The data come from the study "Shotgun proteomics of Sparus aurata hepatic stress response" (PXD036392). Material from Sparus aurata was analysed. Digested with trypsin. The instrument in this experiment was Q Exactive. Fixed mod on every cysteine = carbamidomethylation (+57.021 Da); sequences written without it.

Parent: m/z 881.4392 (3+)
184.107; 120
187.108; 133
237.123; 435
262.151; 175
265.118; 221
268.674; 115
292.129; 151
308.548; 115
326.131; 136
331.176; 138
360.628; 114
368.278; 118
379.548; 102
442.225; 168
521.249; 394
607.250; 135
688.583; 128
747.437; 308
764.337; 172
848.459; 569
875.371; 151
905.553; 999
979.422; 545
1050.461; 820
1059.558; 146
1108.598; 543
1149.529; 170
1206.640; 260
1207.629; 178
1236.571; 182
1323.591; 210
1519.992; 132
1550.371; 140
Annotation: 262.151 -> y2; 521.249 -> y5; 764.337 -> y7; 979.422 -> y9; 1050.461 -> y10; 1149.529 -> y11; 1236.571 -> y12; 1323.591 -> y13; 848.459 -> b7; 1059.558 -> b10; 875.371 -> y8-NH3; 187.108 -> internal SV
Match: LEQLHNLPGGFLSSVASQQDGAMSR
Match confidence: 90%
Modified residues: none
Elemental formula: C112H180N34O38S
Calculated mass: 2641.2918 Da
Share of listed intensity explained: 44%
Bonds covered: 10 of 24